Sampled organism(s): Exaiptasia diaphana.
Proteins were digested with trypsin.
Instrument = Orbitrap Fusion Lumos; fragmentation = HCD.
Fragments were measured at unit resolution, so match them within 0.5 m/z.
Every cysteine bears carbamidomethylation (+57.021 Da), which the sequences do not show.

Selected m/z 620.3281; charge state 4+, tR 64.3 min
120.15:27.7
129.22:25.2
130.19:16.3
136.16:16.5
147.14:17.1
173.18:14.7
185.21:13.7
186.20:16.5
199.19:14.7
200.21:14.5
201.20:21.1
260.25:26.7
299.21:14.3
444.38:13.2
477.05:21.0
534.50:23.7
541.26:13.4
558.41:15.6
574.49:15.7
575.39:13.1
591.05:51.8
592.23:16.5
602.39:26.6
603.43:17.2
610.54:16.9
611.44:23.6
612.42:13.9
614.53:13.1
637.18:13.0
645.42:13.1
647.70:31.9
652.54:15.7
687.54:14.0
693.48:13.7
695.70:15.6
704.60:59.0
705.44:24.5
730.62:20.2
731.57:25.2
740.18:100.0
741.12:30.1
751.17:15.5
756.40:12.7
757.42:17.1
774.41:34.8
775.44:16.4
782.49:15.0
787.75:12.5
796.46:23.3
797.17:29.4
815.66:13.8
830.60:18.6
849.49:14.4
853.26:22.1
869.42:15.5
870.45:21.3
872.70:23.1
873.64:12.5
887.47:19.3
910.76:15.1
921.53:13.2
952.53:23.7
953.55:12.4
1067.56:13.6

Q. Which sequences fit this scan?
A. {"LSENNTDLLANLLDGIHRNDLK": "near certain"}

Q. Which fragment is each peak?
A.
  147.14 y1
  173.18 a2
  201.20 b2
  260.25 y2
  444.38 b4 or b8^2
  477.05 y8^2
  534.50 y9^2
  541.26 b5-NH3
  558.41 b5
  591.05 y10^2
  645.42 y5
  647.70 y11^2
  704.60 y12^2
  740.18 y13^2
  756.40 b7-H2O
  774.41 b7
  775.44 b7 iso1
  782.49 y6
  796.46 y14^2
  853.26 y15^2
  869.42 b8-H2O
  870.45 b8-NH3
  887.47 b8
  910.76 y16^2
  952.53 y8
  953.55 y8 iso1
  1067.56 y9

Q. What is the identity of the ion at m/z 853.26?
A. Identity of m/z 853.26: y15^2 - the last 15 residues (LLANLLDGIHRNDLK), charge 2+.

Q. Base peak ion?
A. For m/z 740.18, the assignment is y13^2: the last 13 residues (ANLLDGIHRNDLK), charge 2+.